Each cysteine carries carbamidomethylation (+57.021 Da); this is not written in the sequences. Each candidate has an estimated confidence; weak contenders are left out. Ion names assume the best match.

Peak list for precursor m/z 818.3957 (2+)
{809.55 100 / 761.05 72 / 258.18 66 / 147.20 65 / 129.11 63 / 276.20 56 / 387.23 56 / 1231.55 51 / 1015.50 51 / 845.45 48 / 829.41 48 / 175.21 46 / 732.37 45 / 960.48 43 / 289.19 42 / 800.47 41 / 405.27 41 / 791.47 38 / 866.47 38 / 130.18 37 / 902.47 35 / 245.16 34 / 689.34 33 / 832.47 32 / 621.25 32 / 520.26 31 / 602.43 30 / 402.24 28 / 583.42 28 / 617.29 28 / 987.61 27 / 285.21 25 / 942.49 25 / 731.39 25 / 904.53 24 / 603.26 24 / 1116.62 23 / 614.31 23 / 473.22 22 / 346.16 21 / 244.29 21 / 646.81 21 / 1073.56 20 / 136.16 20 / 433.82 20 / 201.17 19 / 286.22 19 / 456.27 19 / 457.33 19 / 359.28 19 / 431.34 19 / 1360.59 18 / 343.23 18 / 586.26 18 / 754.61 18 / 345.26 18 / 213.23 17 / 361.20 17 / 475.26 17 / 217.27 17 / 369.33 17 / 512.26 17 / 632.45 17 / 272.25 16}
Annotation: 129.11 -> y1-H2O | 147.20 -> y1 | 244.29 -> a2 | 258.18 -> y2-H2O | 272.25 -> b2 | 276.20 -> y2 | 387.23 -> y3-H2O or y7-H2O++ | 405.27 -> y3 | 473.22 -> b3-NH3 | 520.26 -> y4 | 586.26 -> b4-NH3 | 621.25 -> y5 | 732.37 -> b5 | 761.05 -> y12++ | 791.47 -> y7 | 809.55 -> prec-H2O++ | 845.45 -> b6 | 902.47 -> b7 | 904.53 -> y8 | 1015.50 -> b8 | 1116.62 -> b9 | 1231.55 -> b10 | 1360.59 -> b11
Best match: DRW(diox)LELGLTDEEK
Confidence: 90%
Modified residues: dioxidation on W3
Precursor mass error: -1.2 ppm
Cleavages seen: 10 of 12
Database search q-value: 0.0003
Neutral mass: 1634.777 Da
Stretches of unproven order: W3-E5

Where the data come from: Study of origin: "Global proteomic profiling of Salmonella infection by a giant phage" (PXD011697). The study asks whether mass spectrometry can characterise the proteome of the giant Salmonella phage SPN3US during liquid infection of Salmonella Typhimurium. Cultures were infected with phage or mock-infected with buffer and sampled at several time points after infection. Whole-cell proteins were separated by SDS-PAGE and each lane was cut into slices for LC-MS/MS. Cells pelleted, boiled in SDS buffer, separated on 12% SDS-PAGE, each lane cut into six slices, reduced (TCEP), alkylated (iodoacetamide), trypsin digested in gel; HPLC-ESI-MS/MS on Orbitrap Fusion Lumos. Conditions of this sample: organism: Salmonella enterica serovar Typhimurium; material: cells; medium: M9CA medium with glucose. Cleaved with trypsin. The spectra were recorded on Orbitrap Fusion Lumos. The fragment scans are low resolution (about ±0.5 m/z).